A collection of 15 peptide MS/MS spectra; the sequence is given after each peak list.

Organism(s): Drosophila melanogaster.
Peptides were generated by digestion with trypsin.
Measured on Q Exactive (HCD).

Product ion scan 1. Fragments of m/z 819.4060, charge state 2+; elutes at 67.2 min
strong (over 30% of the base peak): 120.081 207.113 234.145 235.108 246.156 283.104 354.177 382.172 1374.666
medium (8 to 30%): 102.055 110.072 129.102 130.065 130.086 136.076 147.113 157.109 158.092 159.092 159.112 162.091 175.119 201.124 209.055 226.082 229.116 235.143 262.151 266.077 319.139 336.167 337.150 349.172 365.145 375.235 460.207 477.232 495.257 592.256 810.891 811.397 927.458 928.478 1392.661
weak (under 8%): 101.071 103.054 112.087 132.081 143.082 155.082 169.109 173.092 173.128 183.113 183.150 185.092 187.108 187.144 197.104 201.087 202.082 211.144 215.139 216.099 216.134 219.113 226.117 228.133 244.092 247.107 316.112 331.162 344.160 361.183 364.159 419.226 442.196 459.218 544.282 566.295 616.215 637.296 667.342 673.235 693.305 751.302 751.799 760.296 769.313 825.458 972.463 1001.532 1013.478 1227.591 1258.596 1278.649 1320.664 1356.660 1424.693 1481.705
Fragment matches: 102.06 is E immonium, 112.09 is R-NH3 immonium, 120.08 is F immonium, 157.11 is y1-H2O+, 158.09 is y1-NH3+, 175.12 is y1+, 197.10 is b2-NH3+, 246.16 is y2+, 316.11 is int(EDA), 344.16 is y3-NH3+, 361.18 is y3+, 637.30 is y5+, 810.89 is parent-NH3++, 811.40 is parent-NH3++ M+1, 1001.53 is b9+, 1392.66 is b12+, 1424.69 is y12+, 1481.71 is y13+
First choice: RGPPFAFVEFEDAR, 0.90
Modified residues: none
From protein: LD40489p (SF2, Q9V3W7)
Protein positions: 42-55

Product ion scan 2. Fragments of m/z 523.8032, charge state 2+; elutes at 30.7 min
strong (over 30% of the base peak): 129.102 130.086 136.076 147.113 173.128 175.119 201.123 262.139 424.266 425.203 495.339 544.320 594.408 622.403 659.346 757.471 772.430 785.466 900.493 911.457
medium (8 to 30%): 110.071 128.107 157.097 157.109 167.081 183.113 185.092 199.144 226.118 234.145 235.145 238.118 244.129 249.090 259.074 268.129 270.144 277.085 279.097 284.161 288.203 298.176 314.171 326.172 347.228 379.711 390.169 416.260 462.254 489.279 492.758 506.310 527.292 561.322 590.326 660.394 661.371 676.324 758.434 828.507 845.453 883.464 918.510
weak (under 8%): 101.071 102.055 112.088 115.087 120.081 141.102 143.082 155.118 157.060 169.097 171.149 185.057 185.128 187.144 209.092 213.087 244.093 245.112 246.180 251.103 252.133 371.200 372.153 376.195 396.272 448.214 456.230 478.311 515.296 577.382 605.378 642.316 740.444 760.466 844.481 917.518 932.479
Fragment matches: 112.09 is R-NH3 immonium, 129.10 is y1-H2O+, 130.09 is y1-NH3+, 136.08 is Y immonium, 147.11 is y1+, 244.13 is y2-H2O+, 245.11 is y2-NH3+, 262.14 is y2+, 396.27 is a4+, 424.27 is b4+, 425.20 is y3+, 506.31 is b5-NH3+, 594.41 is a6+, 605.38 is b6-NH3+, 622.40 is b6+, 757.47 is a7+, 785.47 is b7+, 883.46 is b8-NH3+, 900.49 is b8+
First choice: RGPLVVYDK, 0.99
Modified residues: none

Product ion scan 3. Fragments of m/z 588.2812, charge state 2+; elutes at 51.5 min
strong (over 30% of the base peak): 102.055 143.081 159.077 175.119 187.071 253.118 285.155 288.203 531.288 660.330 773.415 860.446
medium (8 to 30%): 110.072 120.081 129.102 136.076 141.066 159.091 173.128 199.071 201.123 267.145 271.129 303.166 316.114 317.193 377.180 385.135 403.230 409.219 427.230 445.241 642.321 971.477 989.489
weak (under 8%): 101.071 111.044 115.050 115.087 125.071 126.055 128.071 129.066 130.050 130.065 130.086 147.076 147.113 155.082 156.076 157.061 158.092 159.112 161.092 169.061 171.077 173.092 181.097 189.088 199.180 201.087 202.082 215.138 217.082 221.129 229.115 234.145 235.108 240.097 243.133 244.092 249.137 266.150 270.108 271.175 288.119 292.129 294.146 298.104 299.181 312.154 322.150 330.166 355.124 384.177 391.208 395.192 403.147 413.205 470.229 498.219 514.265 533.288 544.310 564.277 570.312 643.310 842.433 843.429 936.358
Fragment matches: 101.07 is Q immonium, 102.06 is E immonium, 158.09 is y1-NH3+, 159.08 is a2+, 169.06 is b2-H2O+, 173.09 is int(AE-CO), 173.13 is int(SL-CO), 175.12 is y1+, 187.07 is b2+, 189.09 is int(ES-CO), 199.07 is int(ES-H2O), 201.09 is int(AE), 201.12 is int(SL), 215.14 is int(LE-CO), 217.08 is int(ES), 243.13 is int(LE), 244.09 is int(QD), 271.18 is y2-NH3+, 288.12 is a3+, 288.20 is y2+, 298.10 is b3-H2O+, 312.15 is int(ESL-H2O), 316.11 is b3+, 330.17 is int(ESL), 385.14 is b4-H2O+, 403.15 is b4+, 403.23 is y3+, 498.22 is b5-H2O+, 514.27 is y4-NH3+, 531.29 is y4+, 642.32 is y5-H2O+, 643.31 is y5-NH3+, 660.33 is y5+, 773.42 is y6+, 842.43 is y7-H2O+, 860.45 is y7+, 971.48 is y8-H2O+, 989.49 is y8+
First choice: DAESLEQDLR, 0.99
Modified residues: none
From protein: Serine/threonine-protein kinase PITSLRE (Pitslre, Q9VPC0)
Protein positions: 190-199

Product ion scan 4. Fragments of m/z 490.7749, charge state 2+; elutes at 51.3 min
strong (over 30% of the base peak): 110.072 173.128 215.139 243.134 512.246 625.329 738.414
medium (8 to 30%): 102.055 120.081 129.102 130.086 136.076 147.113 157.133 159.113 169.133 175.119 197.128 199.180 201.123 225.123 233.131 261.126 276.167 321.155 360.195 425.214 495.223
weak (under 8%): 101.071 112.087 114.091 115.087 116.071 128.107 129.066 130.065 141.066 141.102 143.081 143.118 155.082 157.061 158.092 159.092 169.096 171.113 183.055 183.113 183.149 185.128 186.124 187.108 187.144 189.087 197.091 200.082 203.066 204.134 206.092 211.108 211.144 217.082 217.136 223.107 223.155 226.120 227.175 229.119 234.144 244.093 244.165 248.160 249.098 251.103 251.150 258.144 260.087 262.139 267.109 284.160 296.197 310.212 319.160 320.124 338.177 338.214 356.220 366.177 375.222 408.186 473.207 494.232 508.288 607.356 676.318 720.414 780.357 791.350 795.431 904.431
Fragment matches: 102.06 is a1+, 112.09 is R-NH3 immonium, 136.08 is Y immonium, 158.09 is y1-NH3+, 173.13 is int(IS-CO), 175.12 is y1+, 183.11 is int(IS-H2O), 199.18 is int(LL-CO), 201.12 is int(IS), 215.14 is a2+, 223.11 is int(SY-CO), 225.12 is b2-H2O+, 227.18 is int(LL), 243.13 is b2+, 251.10 is int(SY), 321.16 is y2-NH3+, 356.22 is b3+, 408.19 is y3-NH3+, 425.21 is y3+, 494.23 is y4-H2O+, 495.22 is y4-NH3+, 512.25 is y4+, 625.33 is y5+, 738.41 is y6+
First choice: ELLISSYR, 0.99
Modified residues: none

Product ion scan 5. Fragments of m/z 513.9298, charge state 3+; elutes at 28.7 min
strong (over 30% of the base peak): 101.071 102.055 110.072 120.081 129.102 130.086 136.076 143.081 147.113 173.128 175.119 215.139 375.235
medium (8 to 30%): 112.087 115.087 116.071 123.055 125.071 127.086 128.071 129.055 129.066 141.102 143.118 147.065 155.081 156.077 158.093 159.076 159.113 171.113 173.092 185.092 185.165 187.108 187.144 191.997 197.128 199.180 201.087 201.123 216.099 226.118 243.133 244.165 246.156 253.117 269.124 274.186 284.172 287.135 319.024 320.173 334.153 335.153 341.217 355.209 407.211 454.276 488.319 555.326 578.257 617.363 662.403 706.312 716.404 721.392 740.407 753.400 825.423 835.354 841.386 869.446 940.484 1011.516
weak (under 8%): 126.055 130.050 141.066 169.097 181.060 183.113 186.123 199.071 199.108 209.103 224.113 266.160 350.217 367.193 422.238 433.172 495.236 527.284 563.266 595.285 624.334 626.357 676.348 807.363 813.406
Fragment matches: 101.07 is Q immonium, 102.06 is E immonium, 110.07 is H immonium, 129.10 is y1-H2O+, 130.09 is y1-NH3+, 147.11 is y1+, 215.14 is a2+, 243.13 is b2+, 266.16 is y2-H2O+, 269.12 is int(ASQ-H2O), 284.17 is y2+, 287.14 is int(ASQ), 355.21 is y3+, 454.28 is y4+, 555.33 is y5+, 626.36 is y6+, 740.41 is y7+, 869.45 is y8+, 940.48 is y9+, 1011.52 is y10+
First choice: LEASQAAENATVAHK, 0.99
Modified residues: none
From protein: Nucleolar complex protein 1 (Noc1, Q9VTE6)
Protein positions: 837-851

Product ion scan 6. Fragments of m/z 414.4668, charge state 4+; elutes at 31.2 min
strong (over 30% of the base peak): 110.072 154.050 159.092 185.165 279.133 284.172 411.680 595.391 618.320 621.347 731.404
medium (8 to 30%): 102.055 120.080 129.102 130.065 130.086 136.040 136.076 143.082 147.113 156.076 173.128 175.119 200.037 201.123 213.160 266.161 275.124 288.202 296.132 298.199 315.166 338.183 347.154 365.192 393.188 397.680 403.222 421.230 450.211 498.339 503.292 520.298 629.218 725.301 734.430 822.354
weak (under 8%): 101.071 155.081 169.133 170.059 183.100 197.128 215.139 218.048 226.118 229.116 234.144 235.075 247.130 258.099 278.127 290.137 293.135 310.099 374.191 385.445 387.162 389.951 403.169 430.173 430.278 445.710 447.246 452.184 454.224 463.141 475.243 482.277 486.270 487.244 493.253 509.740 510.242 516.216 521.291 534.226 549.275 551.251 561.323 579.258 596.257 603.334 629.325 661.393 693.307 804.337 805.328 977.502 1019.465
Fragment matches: 102.06 is E immonium, 110.07 is H immonium, 129.10 is y1-H2O+, 130.09 is y1-NH3+, 147.11 is y1+, 159.09 is W immonium, 169.13 is a2+, 197.13 is b2+, 266.16 is y2-H2O+, 284.17 is y2+, 338.18 is int(TVH), 374.19 is int(VHH), 393.19 is int(PGTH), 403.22 is y3-H2O+, 421.23 is y3+, 430.17 is int(WNE), 475.24 is int(TVHH), 520.30 is y4+, 603.33 is y5-H2O+, 621.35 is y5+, 693.31 is int(PGTHWN), 734.43 is y6+
First choice: VPGTHWNEITVHHK, 0.99
Modified residues: none
From protein: Nuclear RNA export factor 2 (nxf2, Q9VV73)
Protein positions: 37-50

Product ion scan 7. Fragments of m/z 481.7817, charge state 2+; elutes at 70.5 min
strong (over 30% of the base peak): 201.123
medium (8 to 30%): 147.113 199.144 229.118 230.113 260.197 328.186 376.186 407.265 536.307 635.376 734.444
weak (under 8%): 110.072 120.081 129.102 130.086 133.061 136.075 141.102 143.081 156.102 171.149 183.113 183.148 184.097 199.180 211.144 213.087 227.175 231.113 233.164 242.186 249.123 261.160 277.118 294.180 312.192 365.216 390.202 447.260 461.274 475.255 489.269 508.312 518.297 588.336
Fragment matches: 120.08 is F immonium, 129.10 is y1-H2O+, 130.09 is y1-NH3+, 147.11 is y1+, 171.15 is int(VV-CO), 199.14 is int(VV), 201.12 is a2+, 229.12 is b2+, 233.16 is int(FI-CO), 242.19 is y2-H2O+, 249.12 is int(EF-CO), 260.20 is y2+, 261.16 is int(FI), 277.12 is int(EF), 328.19 is b3+, 376.19 is int(VEF), 390.20 is int(EFI), 407.27 is y3+, 475.26 is int(VVEF), 489.27 is int(VEFI), 518.30 is y4-H2O+, 536.31 is y4+, 635.38 is y5+, 734.44 is y6+
First choice: DIVVEFIK, 0.99
Modified residues: none
From protein: Pre-mRNA-splicing factor 38 (Prp38, Q7JVL3)
Protein positions: 85-92

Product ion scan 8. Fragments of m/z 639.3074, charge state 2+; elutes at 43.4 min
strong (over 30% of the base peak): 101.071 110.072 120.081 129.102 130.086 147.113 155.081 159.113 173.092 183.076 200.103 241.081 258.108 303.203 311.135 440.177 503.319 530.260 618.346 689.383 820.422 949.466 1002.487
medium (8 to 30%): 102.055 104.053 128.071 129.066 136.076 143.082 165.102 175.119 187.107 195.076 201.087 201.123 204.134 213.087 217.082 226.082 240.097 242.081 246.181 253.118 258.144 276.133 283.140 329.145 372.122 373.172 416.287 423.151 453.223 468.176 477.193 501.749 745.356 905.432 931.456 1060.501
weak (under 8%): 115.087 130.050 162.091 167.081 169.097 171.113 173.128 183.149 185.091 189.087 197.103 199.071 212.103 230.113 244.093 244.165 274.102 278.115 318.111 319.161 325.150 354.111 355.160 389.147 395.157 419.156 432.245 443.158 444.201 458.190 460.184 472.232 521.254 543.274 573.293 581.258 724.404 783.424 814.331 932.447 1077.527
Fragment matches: 101.07 is Q immonium, 102.06 is a1+, 104.05 is M immonium, 129.10 is y1-H2O+, 130.09 is y1-NH3+, 147.11 is y1+, 171.11 is int(LG), 173.09 is a2+, 173.13 is int(SL-CO), 183.08 is b2-H2O+, 200.10 is int(AQ), 201.09 is b2+, 201.12 is int(SL), 230.11 is int(QE-CO), 240.10 is int(QE-H2O), 246.18 is y2+, 258.11 is int(QE), 258.14 is int(SLG), 274.10 is int(ADS), 303.20 is y3+, 311.14 is b3-H2O+, 318.11 is int(MAD), 329.15 is b3+, 373.17 is int(DSLG), 389.15 is int(QEM), 416.29 is y4+, 440.18 is b4-H2O+, 458.19 is b4+, 460.18 is int(AQEM), 503.32 is y5+, 530.26 is y10-H2O++, 618.35 is y6+, 689.38 is y7+, 820.42 is y8+, 931.46 is y9-H2O+, 932.45 is y9-NH3+, 949.47 is y9+, 1060.50 is y10-NH3+, 1077.53 is y10+
First choice: EAQEMADSLGVK, 0.99
Modified residues: none

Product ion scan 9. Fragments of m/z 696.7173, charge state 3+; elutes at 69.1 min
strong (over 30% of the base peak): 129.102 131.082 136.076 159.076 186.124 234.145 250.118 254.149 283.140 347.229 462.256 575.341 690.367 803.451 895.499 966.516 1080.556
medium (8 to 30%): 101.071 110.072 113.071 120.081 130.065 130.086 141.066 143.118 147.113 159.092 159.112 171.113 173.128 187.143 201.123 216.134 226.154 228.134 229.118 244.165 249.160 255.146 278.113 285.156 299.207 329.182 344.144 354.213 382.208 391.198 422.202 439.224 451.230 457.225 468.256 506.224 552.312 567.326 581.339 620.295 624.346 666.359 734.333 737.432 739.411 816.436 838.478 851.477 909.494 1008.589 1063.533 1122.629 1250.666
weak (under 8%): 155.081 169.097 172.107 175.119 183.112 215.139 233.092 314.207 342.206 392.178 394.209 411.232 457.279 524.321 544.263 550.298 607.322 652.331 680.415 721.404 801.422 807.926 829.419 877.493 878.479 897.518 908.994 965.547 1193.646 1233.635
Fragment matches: 101.07 is Q immonium, 129.10 is y1-H2O+, 130.09 is y1-NH3+, 131.08 is a2+, 136.08 is Y immonium, 141.07 is b2-H2O+, 143.12 is int(IG-CO), 147.11 is y1+, 155.08 is int(PG), 159.08 is b2+, 171.11 is int(IG), 173.13 is int(LS-CO), 183.11 is int(LS-H2O), 186.12 is int(GK), 187.14 is int(TI-CO), 201.12 is int(LS), 215.14 is int(TI), 216.13 is y2-H2O+, 226.15 is int(KP), 228.13 is int(QV), 229.12 is int(LD), 234.15 is y2+, 244.17 is a3+, 250.12 is int(NY-CO), 254.15 is b3-H2O+, 278.11 is int(NY), 283.14 is int(PGQ), 285.16 is int(GQV), 299.21 is int(IGK), 329.18 is b4+, 344.14 is int(DLD), 347.23 is y3+, 382.21 is int(PGQV), 391.20 is int(INY), 411.23 is b9-NH3++, 457.28 is b5+, 462.26 is y4+, 506.22 is int(NYLD), 552.31 is int(PGQVGI), 575.34 is y5+, 666.36 is y12-H2O++, 690.37 is y6+, 721.40 is b8-H2O+, 739.41 is b8+, 803.45 is y7+, 807.93 is y15-NH3++, 816.44 is y15++, 838.48 is b9+, 877.49 is b10-H2O+, 878.48 is b10-NH3+, 895.50 is b10+, 908.99 is y17++, 909.49 is y17++ M+1, 966.52 is y8+, 1008.59 is b11+, 1063.53 is y9-NH3+, 1080.56 is y9+, 1122.63 is b12+, 1193.65 is y10+, 1233.64 is y11-NH3+, 1250.67 is y11+
First choice: GTIGKPGQVGINYLDLDLSK, 0.99
Modified residues: none

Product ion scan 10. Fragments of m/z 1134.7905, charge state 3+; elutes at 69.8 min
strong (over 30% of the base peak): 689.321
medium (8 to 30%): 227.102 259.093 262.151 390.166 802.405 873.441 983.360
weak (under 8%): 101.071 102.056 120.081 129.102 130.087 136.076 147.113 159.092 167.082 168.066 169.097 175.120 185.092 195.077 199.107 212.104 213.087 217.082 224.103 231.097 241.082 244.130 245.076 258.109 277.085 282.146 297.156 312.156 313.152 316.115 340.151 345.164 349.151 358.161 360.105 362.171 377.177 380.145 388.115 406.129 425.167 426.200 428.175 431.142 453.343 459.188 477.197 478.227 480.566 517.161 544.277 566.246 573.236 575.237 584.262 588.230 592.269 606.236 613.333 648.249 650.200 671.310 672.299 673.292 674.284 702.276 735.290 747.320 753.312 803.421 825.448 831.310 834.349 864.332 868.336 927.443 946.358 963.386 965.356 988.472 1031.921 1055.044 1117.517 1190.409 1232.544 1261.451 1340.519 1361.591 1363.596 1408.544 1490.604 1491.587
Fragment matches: 101.07 is Q immonium, 102.06 is a1+, 120.08 is F immonium, 136.08 is Y immonium, 169.10 is int(PA), 175.12 is y1+, 185.09 is int(DP-CO), 199.11 is int(PE-CO), 212.10 is int(PN), 213.09 is int(DP), 217.08 is int(SE), 227.10 is int(PE), 231.10 is a2+, 241.08 is b2-H2O+, 245.08 is int(ED), 258.11 is int(QE), 259.09 is b2+, 262.15 is y2+, 277.09 is int(EM(ox)), 297.16 is int(PAQ), 313.15 is int(PNT), 316.12 is int(EDA), 340.15 is b3-H2O+, 345.16 is y6++, 358.16 is b3+, 360.11 is int(DED), 377.18 is y3+, 380.15 is int(EYS), 388.12 is int(EM(ox)E-H2O), 390.17 is int(PEY), 406.13 is int(EM(ox)E), 426.20 is int(PAQE), 428.18 is int(PNTD), 431.14 is int(DEDA), 477.20 is int(PEYS), 478.23 is y4+, 566.25 is b5-H2O+, 573.24 is int(PAQEM(ox)), 575.24 is y5-NH3+, 584.26 is b5+, 592.27 is y5+, 606.24 is int(PEYSE), 671.31 is y6-H2O+, 672.30 is y6-NH3+, 689.32 is y6+, 702.28 is int(PAQEM(ox)E), 747.32 is b6+, 753.31 is int(PEYSEF), 802.41 is y7+, 834.35 is b7+, 873.44 is y8+, 963.39 is b8+, 988.47 is y9+, 1031.92 is y18++, 1117.52 is y10+, 1232.54 is y11+, 1340.52 is b11+, 1361.59 is y12+, 1490.60 is y13+
First choice: EEVPEYSEFDDPAQEM(ox)EEDEDALPNTDSR, 0.99
Modified residues: oxidation on M16
From protein: Factor interacting with poly(A) polymerase 1 (Fip1, Q9VN31)
Protein positions: 72-100

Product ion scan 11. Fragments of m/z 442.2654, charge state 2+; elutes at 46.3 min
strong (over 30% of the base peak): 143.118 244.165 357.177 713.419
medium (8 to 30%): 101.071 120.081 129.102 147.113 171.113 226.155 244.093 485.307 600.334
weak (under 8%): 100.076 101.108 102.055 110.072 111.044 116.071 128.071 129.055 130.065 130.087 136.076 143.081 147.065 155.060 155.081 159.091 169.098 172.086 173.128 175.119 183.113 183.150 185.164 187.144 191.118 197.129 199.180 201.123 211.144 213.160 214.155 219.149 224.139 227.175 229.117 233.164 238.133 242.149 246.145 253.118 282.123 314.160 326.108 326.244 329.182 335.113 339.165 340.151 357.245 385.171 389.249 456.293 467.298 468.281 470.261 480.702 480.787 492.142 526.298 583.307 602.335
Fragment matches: 101.07 is Q immonium, 101.11 is K immonium, 129.10 is y1-H2O+, 130.09 is y1-NH3+, 143.12 is a2+, 147.11 is y1+, 171.11 is b2+, 183.15 is int(LP-CO), 185.16 is int(VL-CO), 201.12 is int(LD-CO), 211.14 is int(LP), 213.16 is int(VL), 214.16 is int(QL-CO), 226.16 is y2-H2O+, 229.12 is int(LD), 242.15 is int(QL), 244.09 is int(DQ), 244.17 is y2+, 357.18 is int(LDQ), 467.30 is y4-H2O+, 468.28 is y4-NH3+, 470.26 is int(LDQL), 485.31 is y4+, 583.31 is y5-NH3+, 600.33 is y5+, 713.42 is y6+
First choice: AVLDQLPK, 0.99
Modified residues: none
From protein: Cleavage and polyadenylation specificity factor subunit 6 (Cpsf6, Q9VSH4)
Protein positions: 151-158

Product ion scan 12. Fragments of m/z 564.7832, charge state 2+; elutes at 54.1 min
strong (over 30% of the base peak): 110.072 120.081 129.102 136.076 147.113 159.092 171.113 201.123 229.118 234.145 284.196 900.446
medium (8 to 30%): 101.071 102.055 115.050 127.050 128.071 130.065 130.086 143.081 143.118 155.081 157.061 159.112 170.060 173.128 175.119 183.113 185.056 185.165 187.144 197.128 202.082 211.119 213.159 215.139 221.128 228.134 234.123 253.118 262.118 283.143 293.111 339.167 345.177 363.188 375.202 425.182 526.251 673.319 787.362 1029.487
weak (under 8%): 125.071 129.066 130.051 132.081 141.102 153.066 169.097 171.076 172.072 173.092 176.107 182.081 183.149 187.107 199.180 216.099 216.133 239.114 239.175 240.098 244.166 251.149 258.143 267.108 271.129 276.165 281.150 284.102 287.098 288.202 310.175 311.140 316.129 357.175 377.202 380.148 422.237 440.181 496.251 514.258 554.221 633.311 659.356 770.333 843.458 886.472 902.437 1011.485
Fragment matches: 102.06 is E immonium, 120.08 is F immonium, 129.10 is y1-H2O+, 130.09 is y1-NH3+, 136.08 is Y immonium, 147.11 is y1+, 201.12 is a2+, 216.13 is y2-H2O+, 229.12 is b2+, 234.15 is y2+, 339.17 is int(ELN-H2O), 345.18 is y3-H2O+, 357.18 is int(ELN), 363.19 is y3+, 375.20 is int(LNF), 380.15 is int(YES), 425.18 is int(NFY), 440.18 is int(FYE), 526.25 is y4+, 554.22 is int(NFYE), 673.32 is y5+, 770.33 is y6-NH3+, 787.36 is y6+, 900.45 is y7+, 1011.49 is y8-H2O+, 1029.49 is y8+
First choice: VELNFYESK, 0.99
Modified residues: none
From protein: MIP05919p (Dmel\CG4884, Q9VAX9)
Protein positions: 100-108

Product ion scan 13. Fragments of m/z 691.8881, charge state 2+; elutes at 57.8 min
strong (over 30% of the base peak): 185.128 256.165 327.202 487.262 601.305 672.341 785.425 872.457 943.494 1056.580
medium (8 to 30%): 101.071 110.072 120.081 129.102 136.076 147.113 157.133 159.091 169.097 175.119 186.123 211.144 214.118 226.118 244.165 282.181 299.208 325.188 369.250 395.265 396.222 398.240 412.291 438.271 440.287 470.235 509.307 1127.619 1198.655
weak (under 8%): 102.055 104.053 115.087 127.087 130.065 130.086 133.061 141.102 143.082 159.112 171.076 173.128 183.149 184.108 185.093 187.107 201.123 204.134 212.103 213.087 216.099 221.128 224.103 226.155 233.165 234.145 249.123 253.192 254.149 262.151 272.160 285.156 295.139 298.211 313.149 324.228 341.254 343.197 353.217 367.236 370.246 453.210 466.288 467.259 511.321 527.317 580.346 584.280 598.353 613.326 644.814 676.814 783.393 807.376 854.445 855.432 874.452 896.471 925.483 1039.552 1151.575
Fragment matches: 101.07 is Q immonium, 115.09 is int(AA-CO), 143.08 is int(AA), 157.13 is a2+, 173.13 is int(SL-CO), 175.12 is y1+, 184.11 is int(NP-CO), 185.13 is b2+, 201.12 is int(SL), 212.10 is int(NP), 214.12 is int(AAA), 216.10 is int(QS), 226.12 is int(PQ), 254.15 is int(LAS-H2O), 256.17 is b3+, 262.15 is y2+, 272.16 is int(LAS), 295.14 is int(PQS-H2O), 299.21 is a4+, 313.15 is int(PQS), 327.20 is b4+, 343.20 is int(ALAS), 396.22 is int(LANP), 412.29 is a5+, 440.29 is b5+, 470.24 is y4-NH3+, 487.26 is y4+, 511.32 is b6+, 580.35 is b7-H2O+, 584.28 is y5-NH3+, 598.35 is b7+, 601.31 is y5+, 672.34 is y6+, 785.43 is y7+, 854.45 is y8-H2O+, 855.43 is y8-NH3+, 872.46 is y8+, 925.48 is y9-H2O+, 943.49 is y9+, 1039.55 is y10-NH3+, 1056.58 is y10+, 1127.62 is y11+, 1198.66 is y12+
First choice: LAAALASLANPQSR, 0.99
Modified residues: none
From protein: Bub3 interacting GLEBS and zinc finger domain protein, isoform F (BuGZ, M9PBC6)
Protein positions: 279-292

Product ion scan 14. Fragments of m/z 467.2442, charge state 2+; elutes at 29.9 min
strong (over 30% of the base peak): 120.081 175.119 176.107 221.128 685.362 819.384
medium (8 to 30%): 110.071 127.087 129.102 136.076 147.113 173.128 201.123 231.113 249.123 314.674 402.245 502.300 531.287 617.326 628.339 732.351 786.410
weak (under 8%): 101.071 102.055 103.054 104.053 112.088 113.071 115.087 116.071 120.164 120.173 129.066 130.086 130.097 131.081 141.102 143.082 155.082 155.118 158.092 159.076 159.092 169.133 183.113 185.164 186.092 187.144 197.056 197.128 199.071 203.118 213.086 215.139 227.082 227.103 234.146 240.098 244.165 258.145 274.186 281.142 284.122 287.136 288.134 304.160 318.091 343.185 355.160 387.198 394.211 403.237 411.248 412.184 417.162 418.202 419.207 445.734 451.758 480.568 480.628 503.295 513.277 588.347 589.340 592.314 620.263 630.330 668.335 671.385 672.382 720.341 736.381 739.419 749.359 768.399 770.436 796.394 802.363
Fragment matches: 101.07 is Q immonium, 102.06 is E immonium, 112.09 is R-NH3 immonium, 120.08 is F immonium, 127.09 is int(GP-CO), 131.08 is int(TG-CO), 155.08 is int(GP), 158.09 is y1-NH3+, 159.08 is int(TG), 175.12 is y1+, 221.13 is a2+, 227.10 is int(PE), 231.11 is b2-H2O+, 249.12 is b2+, 274.19 is y2+, 284.12 is int(GPE), 288.13 is b3-H2O+, 314.67 is y5++, 343.19 is y6++, 355.16 is int(PEQ), 402.25 is y3+, 412.18 is int(GPEQ), 513.28 is y4-H2O+, 531.29 is y4+, 628.34 is y5+, 668.34 is y6-NH3+, 685.36 is y6+, 768.40 is y7-H2O+, 786.41 is y7+
First choice: FTGPEQVR, 0.99
Modified residues: none
From protein: C-terminal-binding protein (CtBP, O46036)
Protein positions: 156-163

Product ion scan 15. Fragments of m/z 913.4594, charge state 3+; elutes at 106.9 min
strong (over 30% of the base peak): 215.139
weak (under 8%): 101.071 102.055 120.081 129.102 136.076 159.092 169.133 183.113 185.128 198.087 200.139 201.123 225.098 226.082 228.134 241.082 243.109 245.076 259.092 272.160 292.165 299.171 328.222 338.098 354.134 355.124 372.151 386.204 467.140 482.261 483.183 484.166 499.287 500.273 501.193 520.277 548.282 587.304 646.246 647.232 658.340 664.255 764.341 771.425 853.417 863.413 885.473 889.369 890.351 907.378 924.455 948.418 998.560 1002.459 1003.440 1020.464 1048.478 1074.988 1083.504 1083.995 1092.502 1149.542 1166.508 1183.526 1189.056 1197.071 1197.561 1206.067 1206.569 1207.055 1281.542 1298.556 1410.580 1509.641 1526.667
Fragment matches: 101.07 is a1+, 102.06 is E immonium, 136.08 is Y immonium, 183.11 is int(LS-H2O), 185.13 is int(AL), 200.14 is int(LN-CO), 201.12 is int(LS), 215.14 is y2+, 225.10 is b2-H2O+, 226.08 is b2-NH3+, 228.13 is int(LN), 241.08 is int(EE-H2O), 243.11 is b2+, 245.08 is int(DE), 259.09 is int(EE), 272.16 is int(LSA), 292.17 is int(YK), 299.17 is int(ALN), 328.22 is y3+, 355.12 is b3-NH3+, 372.15 is b3+, 386.20 is int(SALN), 483.18 is b4-H2O+, 484.17 is b4-NH3+, 500.27 is int(KEEL), 501.19 is b4+, 520.28 is int(YKDL), 646.25 is b5-H2O+, 647.23 is b5-NH3+, 664.26 is b5+, 889.37 is b7-H2O+, 890.35 is b7-NH3+, 907.38 is b7+, 948.42 is b15-NH3++, 1002.46 is b8-H2O+, 1003.44 is b8-NH3+, 1020.46 is b8+, 1048.48 is b17-NH3++, 1083.50 is b18-H2O++, 1084.00 is b18-NH3++, 1092.50 is b18++, 1166.51 is b9-NH3+, 1183.53 is b9+, 1197.07 is b20-H2O++, 1197.56 is b20-NH3++, 1206.07 is b20++, 1206.57 is b20++ M+1, 1298.56 is b10+, 1410.58 is b11-NH3+, 1509.64 is b12-NH3+, 1526.67 is b12+
First choice: QNEEYKDLYDEVKEELSALNIPV, 0.90
Modified residues: none
From protein: H/ACA ribonucleoprotein complex subunit 2 (NHP2, Q9V3U2)
Protein positions: 138-160